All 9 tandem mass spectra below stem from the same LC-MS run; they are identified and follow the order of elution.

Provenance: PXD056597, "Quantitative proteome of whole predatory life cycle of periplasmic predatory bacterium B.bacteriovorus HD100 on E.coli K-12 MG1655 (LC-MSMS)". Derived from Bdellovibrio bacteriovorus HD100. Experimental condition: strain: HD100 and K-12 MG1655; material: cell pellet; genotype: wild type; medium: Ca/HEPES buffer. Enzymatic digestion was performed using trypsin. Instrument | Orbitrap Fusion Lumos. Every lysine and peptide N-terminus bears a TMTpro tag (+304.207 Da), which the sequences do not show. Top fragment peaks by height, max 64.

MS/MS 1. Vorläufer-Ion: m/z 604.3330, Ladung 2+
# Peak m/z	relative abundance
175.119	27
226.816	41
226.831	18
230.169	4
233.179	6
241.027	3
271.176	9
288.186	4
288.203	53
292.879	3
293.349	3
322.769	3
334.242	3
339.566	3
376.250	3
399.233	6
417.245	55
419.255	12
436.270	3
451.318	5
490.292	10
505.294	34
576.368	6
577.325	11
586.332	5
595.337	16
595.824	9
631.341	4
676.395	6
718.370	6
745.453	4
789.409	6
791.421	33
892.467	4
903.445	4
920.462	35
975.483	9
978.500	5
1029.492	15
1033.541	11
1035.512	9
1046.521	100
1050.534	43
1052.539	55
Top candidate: NASVDEIR [firm]
Assignments: 175.119 y(1)+, 271.176 y(2)-NH3+, 288.203 y(2)+, 399.233 y(3)-H2O+, 417.245 y(3)+, 419.255 b(1)+, 490.292 b(2)+, 577.325 b(3)+, 595.824 precursor-NH3++, 631.341 y(5)+, 676.395 b(4)+, 718.370 y(6)+, 789.409 y(7)+, 791.421 b(5)+, 892.467 a(6)+, 903.445 b(6)-NH3+, 920.462 b(6)+, 1033.541 b(7)+

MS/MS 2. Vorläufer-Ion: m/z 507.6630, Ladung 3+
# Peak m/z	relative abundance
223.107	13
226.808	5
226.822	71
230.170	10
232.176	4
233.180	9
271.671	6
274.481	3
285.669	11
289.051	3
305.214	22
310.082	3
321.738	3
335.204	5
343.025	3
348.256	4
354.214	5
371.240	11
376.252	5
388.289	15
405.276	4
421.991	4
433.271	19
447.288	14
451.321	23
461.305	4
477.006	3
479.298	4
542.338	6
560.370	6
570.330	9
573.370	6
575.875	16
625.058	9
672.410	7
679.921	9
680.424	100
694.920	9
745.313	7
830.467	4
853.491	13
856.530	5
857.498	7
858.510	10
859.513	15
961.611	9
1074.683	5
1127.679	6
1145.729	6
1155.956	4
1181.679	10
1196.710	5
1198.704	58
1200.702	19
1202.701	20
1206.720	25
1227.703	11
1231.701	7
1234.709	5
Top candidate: AAISAKPVR [good]
Assignments: 305.214 tag ion, 348.256 a(1)+, 354.214 y(3)-NH3+, 371.240 y(3)+, 376.252 b(1)+, 447.288 b(2)+, 560.370 b(3)+, 573.370 y(8)++, 575.875 b(6)++, 961.611 y(6)+, 1074.683 y(7)+, 1145.729 y(8)+

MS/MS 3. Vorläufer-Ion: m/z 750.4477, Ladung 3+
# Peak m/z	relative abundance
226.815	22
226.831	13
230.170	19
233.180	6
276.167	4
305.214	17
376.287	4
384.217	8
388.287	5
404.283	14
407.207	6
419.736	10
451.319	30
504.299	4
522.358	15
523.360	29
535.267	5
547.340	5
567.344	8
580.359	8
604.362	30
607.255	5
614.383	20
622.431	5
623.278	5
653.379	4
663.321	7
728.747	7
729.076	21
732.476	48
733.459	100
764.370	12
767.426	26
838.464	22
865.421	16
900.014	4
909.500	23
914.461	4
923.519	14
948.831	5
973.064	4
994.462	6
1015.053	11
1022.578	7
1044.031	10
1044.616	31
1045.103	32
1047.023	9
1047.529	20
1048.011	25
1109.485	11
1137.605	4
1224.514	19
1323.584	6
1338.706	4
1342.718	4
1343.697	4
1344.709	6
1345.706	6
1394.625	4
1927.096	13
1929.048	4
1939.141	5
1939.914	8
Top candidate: VYIKDVQSQEK [good]
Assignments: 305.214 tag ion, 376.287 a(1)+, 404.283 b(1)+, 451.319 y(1)+, 567.344 b(2)+, 580.359 y(2)+, 614.383 b(5)++, 900.014 b(10)++, 923.519 y(5)+, 1022.578 y(6)+, 1137.605 y(7)+

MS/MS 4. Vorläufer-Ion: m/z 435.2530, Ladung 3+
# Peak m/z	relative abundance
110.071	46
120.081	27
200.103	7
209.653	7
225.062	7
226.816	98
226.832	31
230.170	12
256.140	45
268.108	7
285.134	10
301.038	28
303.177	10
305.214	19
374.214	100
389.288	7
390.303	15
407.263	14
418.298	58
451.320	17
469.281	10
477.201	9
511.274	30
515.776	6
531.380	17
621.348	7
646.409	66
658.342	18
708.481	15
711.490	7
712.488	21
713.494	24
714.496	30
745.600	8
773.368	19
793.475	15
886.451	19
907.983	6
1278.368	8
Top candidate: LLDFHAQR [firm]
Assignments: 110.071 immonium H, 120.081 immonium F, 200.103 int AQ, 256.140 y(4)++, 285.134 int FH, 303.177 y(2)+, 305.214 tag ion, 374.214 y(3)+, 390.303 a(1)+, 418.298 b(1)+, 511.274 y(4)+, 531.380 b(2)+, 646.409 b(3)+, 658.342 y(5)+, 773.368 y(6)+, 793.475 b(4)+, 886.451 y(7)+

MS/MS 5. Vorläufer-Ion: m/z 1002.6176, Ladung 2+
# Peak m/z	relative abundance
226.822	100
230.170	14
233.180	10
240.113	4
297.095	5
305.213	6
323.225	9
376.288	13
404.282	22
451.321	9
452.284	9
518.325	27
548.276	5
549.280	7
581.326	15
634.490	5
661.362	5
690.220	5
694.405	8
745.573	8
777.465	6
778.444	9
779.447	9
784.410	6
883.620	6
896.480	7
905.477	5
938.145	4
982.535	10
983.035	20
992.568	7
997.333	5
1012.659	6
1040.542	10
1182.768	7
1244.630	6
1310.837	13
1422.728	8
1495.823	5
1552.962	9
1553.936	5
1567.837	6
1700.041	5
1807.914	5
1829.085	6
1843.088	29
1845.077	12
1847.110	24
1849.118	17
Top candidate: FELGAGIEKK [firm]
Assignments: 305.213 tag ion, 451.321 y(1)+, 452.284 b(1)+, 581.326 b(2)+, 694.405 b(3)+, 777.465 b(9)++, 883.620 y(2)+, 992.568 b(7)+, 1012.659 y(3)+, 1182.768 y(5)+, 1310.837 y(7)+, 1552.962 y(9)+, 1553.936 b(9)+

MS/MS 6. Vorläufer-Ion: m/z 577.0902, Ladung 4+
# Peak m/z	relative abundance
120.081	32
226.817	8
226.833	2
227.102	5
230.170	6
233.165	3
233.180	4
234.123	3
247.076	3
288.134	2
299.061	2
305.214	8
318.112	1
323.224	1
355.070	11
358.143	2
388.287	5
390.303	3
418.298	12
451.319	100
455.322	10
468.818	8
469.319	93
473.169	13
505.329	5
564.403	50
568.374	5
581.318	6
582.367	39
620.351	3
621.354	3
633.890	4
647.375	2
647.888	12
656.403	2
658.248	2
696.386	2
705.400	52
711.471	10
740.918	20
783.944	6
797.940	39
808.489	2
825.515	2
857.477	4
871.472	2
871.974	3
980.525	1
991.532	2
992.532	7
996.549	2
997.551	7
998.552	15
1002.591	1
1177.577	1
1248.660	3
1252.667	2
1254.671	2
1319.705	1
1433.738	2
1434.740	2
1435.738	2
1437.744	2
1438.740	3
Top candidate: ISKPEMDANFLK [firm]
Assignments: 120.081 immonium F, 227.102 int PE, 247.076 int MD, 305.214 tag ion, 318.112 int MDA, 358.143 int PEM, 390.303 a(1)+, 418.298 b(1)+, 451.319 y(1)+, 469.319 b(3)++, 473.169 int PEMD, 505.329 b(2)+, 564.403 y(2)+, 582.367 b(5)++, 647.888 b(6)++, 658.248 int PEMDAN, 705.400 b(7)++, 711.471 y(3)+, 740.918 b(8)++, 797.940 b(9)++, 808.489 y(4)-NH3+, 825.515 y(4)+, 871.472 b(10)++, 871.974 b(10)++ iso1

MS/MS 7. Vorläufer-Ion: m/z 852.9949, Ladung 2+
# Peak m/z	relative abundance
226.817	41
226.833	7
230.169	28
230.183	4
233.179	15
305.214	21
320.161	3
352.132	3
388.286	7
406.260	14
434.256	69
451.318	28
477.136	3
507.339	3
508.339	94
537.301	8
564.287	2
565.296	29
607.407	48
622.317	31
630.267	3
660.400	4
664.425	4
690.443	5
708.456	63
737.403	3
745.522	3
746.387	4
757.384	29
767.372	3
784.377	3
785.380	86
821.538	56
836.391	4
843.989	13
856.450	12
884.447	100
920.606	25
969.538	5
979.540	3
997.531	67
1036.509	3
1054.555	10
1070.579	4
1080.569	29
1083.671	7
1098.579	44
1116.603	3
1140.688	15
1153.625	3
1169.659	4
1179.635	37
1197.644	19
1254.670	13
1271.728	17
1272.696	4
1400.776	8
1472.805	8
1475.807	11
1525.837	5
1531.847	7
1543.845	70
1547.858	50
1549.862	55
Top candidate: EMGYVLTVGK [firm]
Assignments: 305.214 tag ion, 320.161 int GYV, 352.132 int MGY, 406.260 a(1)+, 434.256 b(1)+, 451.318 y(1)+, 508.339 y(2)+, 537.301 a(2)+, 565.296 b(2)+, 607.407 y(3)+, 622.317 b(3)+, 690.443 y(4)-H2O+, 708.456 y(4)+, 757.384 a(4)+, 767.372 b(4)-H2O+, 785.380 b(4)+, 821.538 y(5)+, 843.989 precursor-H2O++, 856.450 a(5)+, 884.447 b(5)+, 920.606 y(6)+, 969.538 a(6)+, 997.531 b(6)+, 1070.579 a(7)+, 1080.569 b(7)-H2O+, 1083.671 y(7)+, 1098.579 b(7)+, 1140.688 y(8)+, 1169.659 a(8)+, 1179.635 b(8)-H2O+, 1197.644 b(8)+, 1254.670 b(9)+, 1271.728 y(9)+

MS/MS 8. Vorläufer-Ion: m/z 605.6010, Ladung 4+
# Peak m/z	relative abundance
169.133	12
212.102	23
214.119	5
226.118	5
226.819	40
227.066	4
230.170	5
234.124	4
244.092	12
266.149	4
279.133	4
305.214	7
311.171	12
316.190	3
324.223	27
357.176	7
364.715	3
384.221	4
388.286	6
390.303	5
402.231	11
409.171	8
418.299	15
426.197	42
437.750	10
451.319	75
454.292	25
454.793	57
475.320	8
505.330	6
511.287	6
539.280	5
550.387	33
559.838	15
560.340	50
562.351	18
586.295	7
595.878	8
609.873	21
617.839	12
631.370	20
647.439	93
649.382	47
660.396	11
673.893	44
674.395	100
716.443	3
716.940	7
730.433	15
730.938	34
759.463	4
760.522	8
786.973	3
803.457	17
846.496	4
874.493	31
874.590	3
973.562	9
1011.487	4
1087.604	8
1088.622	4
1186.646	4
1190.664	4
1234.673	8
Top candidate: IGSSPGAVNFPNVDLPVK [firm]
Assignments: 226.118 int PGA, 305.214 tag ion, 311.171 int PNV, 324.223 y(3)++, 390.303 a(1)+, 418.299 b(1)+, 426.197 int PNVD, 451.319 y(1)+, 475.320 b(2)+, 539.280 int PNVDL, 550.387 y(2)+, 562.351 b(3)+, 586.295 int PGAVNF, 631.370 b(4)-H2O+, 647.439 y(3)+, 649.382 b(4)+, 760.522 y(4)+, 803.457 b(6)+, 846.496 a(7)+, 874.493 b(7)+, 973.562 b(8)+, 1087.604 b(9)+, 1234.673 b(10)+

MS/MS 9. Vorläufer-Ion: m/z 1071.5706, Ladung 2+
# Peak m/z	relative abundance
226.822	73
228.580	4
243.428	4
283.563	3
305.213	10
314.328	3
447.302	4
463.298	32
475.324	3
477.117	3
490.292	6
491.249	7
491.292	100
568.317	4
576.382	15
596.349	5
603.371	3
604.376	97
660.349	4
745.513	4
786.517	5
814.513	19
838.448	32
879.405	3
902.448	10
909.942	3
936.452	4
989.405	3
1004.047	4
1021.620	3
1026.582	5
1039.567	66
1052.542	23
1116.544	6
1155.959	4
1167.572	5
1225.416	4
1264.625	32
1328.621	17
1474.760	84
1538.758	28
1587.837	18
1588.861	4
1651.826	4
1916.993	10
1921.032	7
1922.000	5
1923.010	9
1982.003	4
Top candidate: WIPIPDVDNQPAM(+15.99)GLR [good]
Assignments: 305.213 tag ion, 463.298 a(1)+, 491.292 b(1)+, 576.382 a(2)+, 596.349 y(6)-CH4SO+, 604.376 b(2)+, 660.349 y(6)+, 786.517 a(4)+, 814.513 b(4)+, 838.448 y(8)-CH4SO+, 902.448 y(8)+, 1026.582 b(6)+, 1039.567 precursor-CH4SO++, 1052.542 y(10)-CH4SO+, 1116.544 y(10)+, 1167.572 y(11)-CH4SO+, 1264.625 y(12)-CH4SO+, 1328.621 y(12)+, 1474.760 y(14)-CH4SO+, 1538.758 y(14)+, 1587.837 y(15)-CH4SO+